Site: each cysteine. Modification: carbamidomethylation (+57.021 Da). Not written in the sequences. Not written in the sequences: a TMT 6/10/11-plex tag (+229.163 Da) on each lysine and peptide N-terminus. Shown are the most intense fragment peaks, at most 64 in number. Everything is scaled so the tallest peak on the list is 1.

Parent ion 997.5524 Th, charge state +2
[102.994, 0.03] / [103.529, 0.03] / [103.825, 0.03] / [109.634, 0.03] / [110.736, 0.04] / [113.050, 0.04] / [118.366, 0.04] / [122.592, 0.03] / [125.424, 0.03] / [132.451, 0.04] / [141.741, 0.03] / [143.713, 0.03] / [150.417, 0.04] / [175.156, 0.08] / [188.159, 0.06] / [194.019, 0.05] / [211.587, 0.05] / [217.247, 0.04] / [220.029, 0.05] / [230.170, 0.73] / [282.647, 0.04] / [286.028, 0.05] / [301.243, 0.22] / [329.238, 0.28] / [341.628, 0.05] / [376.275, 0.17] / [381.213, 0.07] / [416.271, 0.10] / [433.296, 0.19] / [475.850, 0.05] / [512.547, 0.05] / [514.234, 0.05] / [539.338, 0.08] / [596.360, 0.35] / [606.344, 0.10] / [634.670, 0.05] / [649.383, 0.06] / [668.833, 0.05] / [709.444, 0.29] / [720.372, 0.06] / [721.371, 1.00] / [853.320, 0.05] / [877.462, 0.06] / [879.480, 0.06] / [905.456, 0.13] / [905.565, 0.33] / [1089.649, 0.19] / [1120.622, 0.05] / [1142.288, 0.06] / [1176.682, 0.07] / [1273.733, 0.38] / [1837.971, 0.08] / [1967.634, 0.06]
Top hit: VSW[+3.9949]DPSPSPVLGYK (prob. 90%)
Molecular formula: C87[13C]8H146N18[15N]2O26
Precursor error: -1.2 ppm
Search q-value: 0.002
Protein: Collagen alpha-1(XII) chain (Col12a1, Q60847)
Protein's organism: Mus musculus
Measured neutral mass: 1993.090 Da
Residues the ladder does not order: P7-S8, P9-V10
Fragment assignments: {"tag ion": 230.170, "a1": 301.243, "b1": 329.238, "y1": 376.275, "PSPV internal": 381.213, "b2": 416.271, "y2": 539.338, "y3": 596.360, "b3": 606.344, "y4": 709.444, "b4": 721.371, "a6": 877.462, "b6": 905.456, "y6": 905.565, "y8": 1089.649, "y9": 1176.682, "y10": 1273.733}

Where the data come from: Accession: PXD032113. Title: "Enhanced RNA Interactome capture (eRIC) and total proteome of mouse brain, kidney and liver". Sample origin: Mus musculus. Digestion was done with trypsin. Run on Orbitrap Fusion Lumos.